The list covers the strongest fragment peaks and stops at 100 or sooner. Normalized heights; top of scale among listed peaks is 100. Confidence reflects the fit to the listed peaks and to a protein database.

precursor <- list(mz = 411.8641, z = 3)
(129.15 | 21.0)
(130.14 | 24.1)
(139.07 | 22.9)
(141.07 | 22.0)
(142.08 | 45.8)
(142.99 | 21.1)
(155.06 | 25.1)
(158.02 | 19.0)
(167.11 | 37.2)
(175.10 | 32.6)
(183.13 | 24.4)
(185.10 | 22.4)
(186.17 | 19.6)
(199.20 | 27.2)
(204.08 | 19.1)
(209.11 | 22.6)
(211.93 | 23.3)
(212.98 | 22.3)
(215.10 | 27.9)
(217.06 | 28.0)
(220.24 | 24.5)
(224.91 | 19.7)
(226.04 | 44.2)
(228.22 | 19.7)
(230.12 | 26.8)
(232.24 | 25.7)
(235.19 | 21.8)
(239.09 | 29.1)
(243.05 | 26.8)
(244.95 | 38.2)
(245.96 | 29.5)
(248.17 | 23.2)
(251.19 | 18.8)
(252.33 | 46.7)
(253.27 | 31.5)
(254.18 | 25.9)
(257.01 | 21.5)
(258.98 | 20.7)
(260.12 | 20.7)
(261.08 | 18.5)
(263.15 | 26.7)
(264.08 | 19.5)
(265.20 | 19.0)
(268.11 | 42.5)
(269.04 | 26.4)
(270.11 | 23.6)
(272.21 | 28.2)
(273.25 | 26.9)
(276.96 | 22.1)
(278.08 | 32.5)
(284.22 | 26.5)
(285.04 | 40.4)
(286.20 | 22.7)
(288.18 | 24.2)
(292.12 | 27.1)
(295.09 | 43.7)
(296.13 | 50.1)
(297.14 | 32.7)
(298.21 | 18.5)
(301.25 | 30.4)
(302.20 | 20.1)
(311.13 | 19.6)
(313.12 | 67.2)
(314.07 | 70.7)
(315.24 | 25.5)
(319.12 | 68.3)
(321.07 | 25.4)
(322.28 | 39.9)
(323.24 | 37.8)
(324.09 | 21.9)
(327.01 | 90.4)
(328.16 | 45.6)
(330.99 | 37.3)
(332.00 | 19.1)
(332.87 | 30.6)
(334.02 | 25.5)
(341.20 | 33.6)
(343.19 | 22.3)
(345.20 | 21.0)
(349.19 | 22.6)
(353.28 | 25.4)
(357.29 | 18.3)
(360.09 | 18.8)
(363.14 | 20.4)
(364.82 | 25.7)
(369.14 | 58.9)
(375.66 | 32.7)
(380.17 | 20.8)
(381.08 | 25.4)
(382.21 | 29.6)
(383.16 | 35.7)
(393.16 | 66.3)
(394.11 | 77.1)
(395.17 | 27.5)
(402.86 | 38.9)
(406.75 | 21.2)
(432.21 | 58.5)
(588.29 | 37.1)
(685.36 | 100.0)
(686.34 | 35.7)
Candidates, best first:
1) S(+79.97)PFHPGVLGSR, probability 95%
Mods: phosphorylation on S1; Precursor mass error: +0.1 ppm; Share of listed intensity explained: 15%; Neutral mass: 1232.570 Da; Residues the ladder does not order: S1-H4, G6-V7, G9-S10
Assigned peaks: 175.10 y1; 319.12 y3; 432.21 y4; 588.29 y6; 295.09 y6++; 685.36 y7; 314.07 b3-H3PO4; 343.19 y7++ or b6-H2O++; 686.34 y7 isotope

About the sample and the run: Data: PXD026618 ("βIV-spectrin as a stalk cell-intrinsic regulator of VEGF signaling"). Material from Mus musculus was analysed. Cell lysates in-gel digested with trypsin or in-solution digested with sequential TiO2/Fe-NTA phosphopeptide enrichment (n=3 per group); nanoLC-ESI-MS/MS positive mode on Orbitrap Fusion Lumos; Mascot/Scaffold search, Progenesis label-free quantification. Recorded on Orbitrap Fusion Lumos. Fragment masses are of low resolution, good to about 0.5 m/z.